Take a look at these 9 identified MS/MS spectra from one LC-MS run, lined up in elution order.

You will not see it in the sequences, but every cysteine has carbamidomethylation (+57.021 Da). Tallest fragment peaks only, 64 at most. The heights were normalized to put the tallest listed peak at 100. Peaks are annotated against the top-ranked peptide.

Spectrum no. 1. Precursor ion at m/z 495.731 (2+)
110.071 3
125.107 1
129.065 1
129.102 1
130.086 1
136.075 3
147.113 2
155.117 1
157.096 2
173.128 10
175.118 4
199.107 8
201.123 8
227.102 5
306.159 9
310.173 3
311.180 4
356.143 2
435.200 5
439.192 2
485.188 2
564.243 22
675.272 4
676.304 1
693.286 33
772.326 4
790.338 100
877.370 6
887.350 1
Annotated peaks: 175.118 (y1 +R) | 306.159 (y2 +M) | 435.200 (y3 +E) | 564.243 (y4 +E) | 693.286 (y5 +E) | 790.338 (y6 +P) | 877.370 (y7 +S) | 439.192 (y7++) | 201.123 (b2 +LS) | 675.272 (y5-H2O) | 772.326 (y6-H2O) | 173.128 (a2) | 199.107 (int(PE-CO)) | 227.102 (int(PE)) | 356.143 (int(PEE)) | 485.188 (int(PEEE))
Sequence: LSPEEEMR 99%
Modified residues: none | Calculated monoisotopic mass: 989.4488 Da | Backbone bonds with an ion: 7 of 7 | Measured neutral mass: 989.447 Da | Residues whose order the peaks leave open: none

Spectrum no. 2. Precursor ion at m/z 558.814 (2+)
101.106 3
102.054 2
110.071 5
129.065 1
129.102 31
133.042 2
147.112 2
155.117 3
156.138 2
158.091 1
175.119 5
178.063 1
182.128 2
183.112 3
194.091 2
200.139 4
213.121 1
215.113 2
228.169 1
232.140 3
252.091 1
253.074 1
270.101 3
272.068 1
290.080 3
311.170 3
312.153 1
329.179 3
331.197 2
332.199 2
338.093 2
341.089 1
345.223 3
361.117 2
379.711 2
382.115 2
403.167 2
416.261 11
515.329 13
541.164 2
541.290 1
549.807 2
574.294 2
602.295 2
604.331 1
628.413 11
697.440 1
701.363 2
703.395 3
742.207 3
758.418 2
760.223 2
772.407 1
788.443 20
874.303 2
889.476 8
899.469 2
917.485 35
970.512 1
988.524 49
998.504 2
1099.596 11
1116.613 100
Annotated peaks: 175.119 (y1 +R) | 232.140 (y2 +G) | 345.223 (y3 +L) | 416.261 (y4 +A) | 515.329 (y5 +V) | 628.413 (y6 +L) | 788.443 (y7 +C) | 917.485 (y8 +E) | 988.524 (y9 +A) | 200.139 (b2 +KA) | 329.179 (b3 +E) | 602.295 (b5 +CL) | 701.363 (b6 +V) | 772.407 (b7 +A) | 158.091 (y1-NH3) | 215.113 (y2-NH3) | 899.469 (y8-H2O) | 970.512 (y9-H2O) | 182.128 (b2-H2O) | 183.112 (b2-NH3) | 311.170 (b3-H2O) | 312.153 (b3-NH3) | 101.106 (a1) | 549.807 (precursor-H2O++) | 1116.613 (precursor) | 272.068 (int(EC-H2O)) | 290.080 (int(EC)) | 361.117 (int(AEC)) | 403.167 (int(ECL)) | 102.054 (immonium E) | 133.042 (immonium C(cam))
Sequence: KAECLVALGR 99%
Modified residues: only the fixed ones | Calculated monoisotopic mass: 1115.6121 Da | Backbone bonds with an ion: 9 of 9 | Measured neutral mass: 1115.613 Da | Residues whose order the peaks leave open: none

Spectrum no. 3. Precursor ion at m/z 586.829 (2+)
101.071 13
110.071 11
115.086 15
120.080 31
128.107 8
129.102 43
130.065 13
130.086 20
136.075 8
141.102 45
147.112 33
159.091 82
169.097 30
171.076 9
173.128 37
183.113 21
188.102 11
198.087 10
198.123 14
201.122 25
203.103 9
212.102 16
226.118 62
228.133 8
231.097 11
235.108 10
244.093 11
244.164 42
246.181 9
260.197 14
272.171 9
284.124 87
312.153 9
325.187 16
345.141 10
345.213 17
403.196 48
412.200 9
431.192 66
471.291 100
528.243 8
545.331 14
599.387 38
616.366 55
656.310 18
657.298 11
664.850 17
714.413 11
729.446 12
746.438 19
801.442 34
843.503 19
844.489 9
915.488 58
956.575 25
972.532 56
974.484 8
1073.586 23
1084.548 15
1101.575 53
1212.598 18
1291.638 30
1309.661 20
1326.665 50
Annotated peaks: 147.112 (y1 +K) | 244.164 (y2 +P) | 345.213 (y3 +T) | 545.331 (y5 +SL) | 616.366 (y6 +A) | 729.446 (y7 +L) | 843.503 (y8 +N) | 972.532 (y9 +E) | 1073.586 (y10 +T) | 201.122 (b2 +VT) | 129.102 (y1-H2O) | 130.086 (y1-NH3) | 183.113 (b2-H2O) | 312.153 (b3-H2O) | 173.128 (a2) | 345.141 (int(TEN))
Sequence: VTENLASLTPK 99%
Modified residues: none | Calculated monoisotopic mass: 1171.6449 Da | Backbone bonds with an ion: 9 of 10 | Measured neutral mass: 1171.643 Da | Residues whose order the peaks leave open: S7-L8

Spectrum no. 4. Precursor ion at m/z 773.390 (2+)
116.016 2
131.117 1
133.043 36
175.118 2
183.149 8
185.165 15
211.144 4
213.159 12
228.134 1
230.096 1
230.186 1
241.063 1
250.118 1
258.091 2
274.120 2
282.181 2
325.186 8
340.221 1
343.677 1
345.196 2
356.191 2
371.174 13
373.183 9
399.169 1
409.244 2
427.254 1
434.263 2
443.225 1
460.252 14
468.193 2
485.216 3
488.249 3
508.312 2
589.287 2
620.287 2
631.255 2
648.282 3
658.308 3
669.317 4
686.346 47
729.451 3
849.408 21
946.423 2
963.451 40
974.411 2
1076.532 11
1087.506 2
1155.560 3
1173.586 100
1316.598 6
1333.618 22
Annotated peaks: 175.118 (y1 +R) | 460.252 (y4 +SPT) | 589.287 (y5 +E) | 686.346 (y6 +P) | 343.677 (y6++) | 849.408 (y7 +Y) | 963.451 (y8 +N) | 1076.532 (y9 +I) | 1173.586 (y10 +P) | 1333.618 (y11 +C) | 213.159 (b2 +VL) | 356.191 (y3-NH3) | 443.225 (y4-NH3) | 669.317 (y6-NH3) | 946.423 (y8-NH3) | 1316.598 (y11-NH3) | 658.308 (y11-H2O++) | 185.165 (a2) | 345.196 (a3) | 183.149 (int(PI-CO)) | 211.144 (int(PI)) | 228.134 (int(IN)) | 230.096 (int(CP-CO)) | 258.091 (int(CP)) | 274.120 (int(LC)) | 325.186 (int(PIN)) | 371.174 (int(LCP)) | 485.216 (int(CPIN)) | 488.249 (int(PINY)) | 133.043 (immonium C(cam))
Sequence: VLCPINYPESPTR 99%
Modified residues: only the fixed ones | Calculated monoisotopic mass: 1544.7657 Da | Backbone bonds with an ion: 9 of 12 | Measured neutral mass: 1544.765 Da | Residues whose order the peaks leave open: V1-L2, S10-T12

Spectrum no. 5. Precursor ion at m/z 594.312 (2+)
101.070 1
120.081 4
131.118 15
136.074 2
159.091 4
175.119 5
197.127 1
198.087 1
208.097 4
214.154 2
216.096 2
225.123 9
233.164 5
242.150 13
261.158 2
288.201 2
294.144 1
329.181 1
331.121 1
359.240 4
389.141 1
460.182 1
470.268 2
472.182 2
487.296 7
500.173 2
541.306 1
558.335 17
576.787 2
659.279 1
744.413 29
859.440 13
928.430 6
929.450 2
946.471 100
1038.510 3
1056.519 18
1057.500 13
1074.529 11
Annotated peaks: 175.119 (y1 +R) | 288.201 (y2 +L) | 359.240 (y3 +A) | 487.296 (y4 +Q) | 558.335 (y5 +A) | 744.413 (y6 +W) | 859.440 (y7 +D) | 946.471 (y8 +S) | 1074.529 (y9 +Q) | 242.150 (b2 +IQ) | 329.181 (b3 +S) | 470.268 (y4-NH3) | 541.306 (y5-NH3) | 929.450 (y8-NH3) | 1056.519 (y9-H2O) | 1057.500 (y9-NH3) | 225.123 (b2-NH3) | 214.154 (a2) | 198.087 (int(QS-H2O)) | 216.096 (int(QS)) | 331.121 (int(QSD)) | 460.182 (int(SDWA)) | 101.070 (immonium Q) | 159.091 (immonium W)
Sequence: IQSDWAQALR 99%
Modified residues: none | Calculated monoisotopic mass: 1186.6095 Da | Backbone bonds with an ion: 9 of 9 | Measured neutral mass: 1186.609 Da | Residues whose order the peaks leave open: none

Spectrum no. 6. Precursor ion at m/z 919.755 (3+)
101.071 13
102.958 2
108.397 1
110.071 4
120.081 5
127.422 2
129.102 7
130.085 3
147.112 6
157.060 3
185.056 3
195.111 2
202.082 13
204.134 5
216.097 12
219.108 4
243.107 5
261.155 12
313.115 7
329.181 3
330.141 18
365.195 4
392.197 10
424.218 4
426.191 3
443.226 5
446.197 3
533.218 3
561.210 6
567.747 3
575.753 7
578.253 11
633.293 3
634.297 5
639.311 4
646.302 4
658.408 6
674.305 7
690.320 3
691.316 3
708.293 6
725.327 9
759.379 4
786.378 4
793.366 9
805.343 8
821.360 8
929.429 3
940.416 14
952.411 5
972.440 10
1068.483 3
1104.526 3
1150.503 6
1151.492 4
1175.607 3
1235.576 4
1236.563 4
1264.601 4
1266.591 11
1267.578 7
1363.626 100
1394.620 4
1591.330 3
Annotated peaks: 147.112 (y1 +K) | 204.134 (y2 +G) | 261.155 (y3 +G) | 392.197 (y4 +M) | 578.253 (y6 +GE) | 725.327 (y7 +F) | 940.416 (y9 +SQ) | 1068.483 (y10 +Q) | 1363.626 (y13 +PPT) | 1150.503 (b11) | 575.753 (b11++) | 1394.620 (b13 +IM) | 129.102 (y1-H2O) | 130.085 (y1-NH3) | 185.056 (b2-H2O) | 313.115 (b3-H2O) | 195.111 (int(PP)) | 216.097 (int(QS)) | 365.195 (int(GGHI)) | 424.218 (int(PPTQ)) | 639.311 (int(PPTQSQ)) | 101.071 (immonium Q) | 110.071 (immonium H) | 120.081 (immonium F)
Sequence: SDQLFNGHGGHIMPPTQSQFGEMGGK 90%
Modified residues: none | Calculated monoisotopic mass: 2756.2435 Da | Backbone bonds with an ion: 10 of 25 | Measured neutral mass: 2756.243 Da | Residues whose order the peaks leave open: S1-H11, I12-M13, P14-T16, S18-Q19, G21-E22

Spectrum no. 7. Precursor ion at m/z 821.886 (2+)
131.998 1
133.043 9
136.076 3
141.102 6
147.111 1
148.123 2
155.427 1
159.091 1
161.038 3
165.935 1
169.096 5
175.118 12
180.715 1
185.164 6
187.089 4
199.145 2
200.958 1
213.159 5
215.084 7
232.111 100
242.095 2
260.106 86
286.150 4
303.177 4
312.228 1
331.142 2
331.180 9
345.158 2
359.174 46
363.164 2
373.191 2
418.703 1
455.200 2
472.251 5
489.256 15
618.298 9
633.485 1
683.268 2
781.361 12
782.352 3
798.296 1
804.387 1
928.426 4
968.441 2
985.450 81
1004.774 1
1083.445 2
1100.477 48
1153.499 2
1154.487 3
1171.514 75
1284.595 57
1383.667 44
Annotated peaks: 175.118 (y1 +R) | 303.177 (y2 +Q) | 489.256 (y3 +W) | 618.298 (y4 +E) | 781.361 (y5 +Y) | 928.426 (y6 +F) | 985.450 (y7 +G) | 1100.477 (y8 +D) | 1171.514 (y9 +A) | 1284.595 (y10 +L) | 1383.667 (y11 +V) | 260.106 (b2 +CV) | 359.174 (b3 +V) | 286.150 (y2-NH3) | 1083.445 (y8-NH3) | 1153.499 (y9-H2O) | 1154.487 (y9-NH3) | 242.095 (b2-H2O) | 133.043 (a1) | 232.111 (a2) | 331.180 (a3) | 185.164 (int(VL-CO)) | 199.145 (int(VV)) | 213.159 (int(VL)) | 312.228 (int(VVL)) | 136.076 (immonium Y) | 159.091 (immonium W)
Sequence: CVVLADGFYEWQR 99%
Modified residues: only the fixed ones | Calculated monoisotopic mass: 1641.7610 Da | Backbone bonds with an ion: 11 of 12 | Measured neutral mass: 1641.757 Da | Residues whose order the peaks leave open: C1-V2

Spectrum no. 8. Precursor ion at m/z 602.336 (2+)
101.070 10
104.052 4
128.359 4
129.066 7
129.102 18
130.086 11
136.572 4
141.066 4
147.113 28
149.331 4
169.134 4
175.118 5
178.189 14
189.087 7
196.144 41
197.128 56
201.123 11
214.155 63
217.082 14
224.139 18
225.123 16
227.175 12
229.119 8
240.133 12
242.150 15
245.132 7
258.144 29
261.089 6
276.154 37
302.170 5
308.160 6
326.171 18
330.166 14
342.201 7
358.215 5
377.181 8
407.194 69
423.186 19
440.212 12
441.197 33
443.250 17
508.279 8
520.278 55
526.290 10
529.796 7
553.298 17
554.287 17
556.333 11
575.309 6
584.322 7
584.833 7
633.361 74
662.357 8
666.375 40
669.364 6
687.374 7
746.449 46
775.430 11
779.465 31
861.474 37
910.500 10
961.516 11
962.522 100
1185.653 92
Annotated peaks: 147.113 (y1 +K) | 276.154 (y2 +E) | 407.194 (y3 +M) | 520.278 (y4 +L) | 633.361 (y5 +L) | 746.449 (y6 +I) | 861.474 (y7 +D) | 962.522 (y8 +T) | 242.150 (b2 +QL) | 129.102 (y1-H2O) | 130.086 (y1-NH3) | 258.144 (y2-H2O) | 529.796 (y9-NH3++) | 224.139 (b2-H2O) | 225.123 (b2-NH3) | 326.171 (b3-NH3) | 440.212 (b4-H2O) | 441.197 (b4-NH3) | 553.298 (b5-H2O) | 554.287 (b5-NH3) | 666.375 (b6-H2O) | 779.465 (b7-H2O) | 910.500 (b8-H2O) | 101.070 (a1) | 214.155 (a2) | 189.087 (int(TD-CO)) | 201.123 (int(DI-CO)) | 217.082 (int(TD)) | 227.175 (int(IL)) | 229.119 (int(DI)) | 245.132 (int(LM)) | 261.089 (int(ME)) | 330.166 (int(LTD)) | 342.201 (int(DIL)) | 358.215 (int(LLM)) | 443.250 (int(LTDI)) | 104.052 (immonium M)
Sequence: QLTDILLMEK 99%
Modified residues: none | Calculated monoisotopic mass: 1202.6581 Da | Backbone bonds with an ion: 8 of 9 | Measured neutral mass: 1202.657 Da | Residues whose order the peaks leave open: Q1-L2

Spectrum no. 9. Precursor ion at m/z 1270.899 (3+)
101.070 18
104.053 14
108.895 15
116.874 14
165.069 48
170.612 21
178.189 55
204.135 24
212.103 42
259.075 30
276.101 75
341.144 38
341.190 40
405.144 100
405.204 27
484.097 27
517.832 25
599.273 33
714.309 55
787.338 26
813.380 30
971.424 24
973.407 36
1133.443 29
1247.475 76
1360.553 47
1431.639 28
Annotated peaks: 204.135 (y2 +GK) | 341.190 (y3 +H) | 599.273 (y5 +EE) | 714.309 (y6 +D) | 813.380 (y7 +V) | 973.407 (y8 +C) | 1133.443 (y9 +C) | 1247.475 (y10 +N) | 1360.553 (y11 +L) | 276.101 (b2 +M[+15.9949]Q) | 405.144 (b3 +E) | 212.103 (b2-CH4SO) | 259.075 (b2-NH3) | 341.144 (b3-CH4SO) | 971.424 (b8-NH3) | 101.070 (immonium Q) | 104.053 (immonium M)
Sequence: M[+15.9949]QELNNEINMQQTVIYQASQALNCCVDEEHGK 90%
Modified residues: oxidation on M1 | Calculated monoisotopic mass: 3809.6753 Da | Backbone bonds with an ion: 11 of 31 | Measured neutral mass: 3809.675 Da | Residues whose order the peaks leave open: M1-Q2, L4-A21, G31-K32

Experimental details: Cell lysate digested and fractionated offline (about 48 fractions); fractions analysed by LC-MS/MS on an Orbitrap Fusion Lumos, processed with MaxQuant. Digestion was done with trypsin. Note that the instrument was Orbitrap Fusion Lumos.